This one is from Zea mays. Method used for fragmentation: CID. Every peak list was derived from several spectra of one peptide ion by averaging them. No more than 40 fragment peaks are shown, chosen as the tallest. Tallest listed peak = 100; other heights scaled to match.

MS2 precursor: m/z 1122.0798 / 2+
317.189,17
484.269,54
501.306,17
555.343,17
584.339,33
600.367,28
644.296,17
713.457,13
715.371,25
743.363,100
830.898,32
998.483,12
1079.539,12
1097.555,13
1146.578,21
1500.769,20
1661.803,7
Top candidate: AVLEAVC(cam)PGTVSC(cam)ADIVALAAR
Estimated probability: 90%
Modifications: carbamidomethylation on C7 and carbamidomethylation on C13 | Formula: C95H163N27O31S2 | Monoisotopic mass: 2242.1450 Da | Explained intensity: 77% | Bonds covered: 8 of 21
Assignments: 317.189: y3, 484.269: b5, 501.306: y5, 713.457: y7, 715.371: a7, 743.363: b7, 830.898: y16^2, 998.483: b10, 1079.539: b11-H2O, 1097.555: b11, 1146.578: y11, 1500.769: y15